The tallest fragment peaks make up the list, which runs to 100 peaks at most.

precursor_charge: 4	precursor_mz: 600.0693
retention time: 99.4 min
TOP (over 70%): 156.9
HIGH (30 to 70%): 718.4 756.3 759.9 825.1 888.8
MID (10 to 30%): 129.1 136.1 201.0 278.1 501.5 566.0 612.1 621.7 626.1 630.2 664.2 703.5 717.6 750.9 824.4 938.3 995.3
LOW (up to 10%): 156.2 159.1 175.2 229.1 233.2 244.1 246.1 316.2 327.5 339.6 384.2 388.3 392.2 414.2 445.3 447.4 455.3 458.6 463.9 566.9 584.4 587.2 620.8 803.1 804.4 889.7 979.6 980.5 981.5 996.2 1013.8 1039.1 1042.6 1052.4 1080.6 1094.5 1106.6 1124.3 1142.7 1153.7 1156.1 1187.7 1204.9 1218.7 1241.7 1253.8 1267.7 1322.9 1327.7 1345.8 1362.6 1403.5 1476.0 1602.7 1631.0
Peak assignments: y17 3+ 718.4, y14 2+ 888.8, y18 3+ 756.3, y12 2+ 759.9, y13 2+ 824.4, y11 2+ 703.5, y10 2+ 630.2, y16 3+ 664.2, y15 2+ 938.3, y15 3+ or b10-NH3 2+ 626.1, y12-H2O 2+ 750.9, y9 2+ 566.0, y8 2+ 501.5, y16 2+ 995.3, immonium Y 136.1, y10-H2O 2+ 620.8, b2-NH3 229.1, b13-H2O 2+ 803.1, b2 246.1, y1 175.2, b3-NH3 392.2, y3-H2O 414.2, y6 2+ 388.3, b10 1267.7
Sequence: MNYNVKELFQELLTLETRR
Certainty: 99%
Molecular formula: C106H173N29O32S
Calculated mass: 2396.2522 Da
Precursor mass error: -1.7 ppm
Share of listed intensity explained: 50%
Protein match: GTP-binding protein Di-Ras1 (Diras1, Q91Z61)
Position in protein: 153-171
Species: Mus musculus
Measured neutral mass: 2396.248 Da

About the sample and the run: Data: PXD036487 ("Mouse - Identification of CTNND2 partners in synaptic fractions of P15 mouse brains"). Organism(s): Mus musculus. Sample conditions: strain: Swiss; material: brain synaptic membrane fraction; time: postnatal day 15. Digestion protease: trypsin. Fragmentation: HCD; instrument: Orbitrap Fusion. Expect fragment mass errors of up to 0.5 m/z.